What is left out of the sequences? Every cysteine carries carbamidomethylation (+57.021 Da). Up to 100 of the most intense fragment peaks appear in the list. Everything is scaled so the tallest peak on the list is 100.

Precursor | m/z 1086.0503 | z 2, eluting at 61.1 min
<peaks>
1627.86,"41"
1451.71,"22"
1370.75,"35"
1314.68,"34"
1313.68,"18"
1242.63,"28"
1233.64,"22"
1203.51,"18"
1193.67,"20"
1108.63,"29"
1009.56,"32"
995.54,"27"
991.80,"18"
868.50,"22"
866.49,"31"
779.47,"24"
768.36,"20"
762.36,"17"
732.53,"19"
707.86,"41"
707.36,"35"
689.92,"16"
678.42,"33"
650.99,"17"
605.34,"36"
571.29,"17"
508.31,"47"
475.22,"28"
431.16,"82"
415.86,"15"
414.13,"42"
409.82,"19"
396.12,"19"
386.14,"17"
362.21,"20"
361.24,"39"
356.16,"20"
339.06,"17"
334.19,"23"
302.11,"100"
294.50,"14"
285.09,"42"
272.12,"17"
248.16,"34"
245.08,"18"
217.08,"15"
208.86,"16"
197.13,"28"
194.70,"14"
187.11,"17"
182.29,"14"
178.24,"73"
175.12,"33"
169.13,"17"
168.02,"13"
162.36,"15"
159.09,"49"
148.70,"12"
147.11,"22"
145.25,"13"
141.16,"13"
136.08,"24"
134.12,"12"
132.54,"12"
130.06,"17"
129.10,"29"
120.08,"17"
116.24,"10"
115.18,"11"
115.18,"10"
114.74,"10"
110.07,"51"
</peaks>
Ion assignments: 147.11 (y1), 248.16 (y2), 361.24 (y3), 508.31 (y4), 678.42 (y6), 779.47 (y7), 866.49 (y8), 1009.56 (y9), 1108.63 (y10), 1370.75 (y12), 1627.86 (y15), 302.11 (b2), 431.16 (b3), 129.10 (y1-H2O), 362.21 (int(YVV)), 120.08 (F immonium), 136.08 (Y immonium), 159.09 (W immonium)
Suggested sequence: WDEIGAEYVVE[Methyl]STGLFLTK
Conf.: 85%
Calculated mass: 2170.0834 Da
Error: +1.2 ppm
Intensity explained: 37%
Bonds covered: 13 of 18
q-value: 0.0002
Observed mass: 2170.086 Da

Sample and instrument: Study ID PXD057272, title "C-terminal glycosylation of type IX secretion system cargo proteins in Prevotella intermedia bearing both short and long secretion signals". Source organism: Prevotella intermedia ATCC 25611 = DSM 20706. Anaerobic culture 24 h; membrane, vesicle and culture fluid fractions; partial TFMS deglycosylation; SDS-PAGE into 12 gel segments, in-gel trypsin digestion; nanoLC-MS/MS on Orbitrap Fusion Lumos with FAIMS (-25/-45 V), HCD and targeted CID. Experimental condition: strain: ATCC 25611; medium: brain-heart infusion and tryptic soy broth with hemin, vitamin K and cysteine; time: 24 h growth. The digesting enzyme was trypsin. These spectra were measured on Orbitrap Fusion Lumos.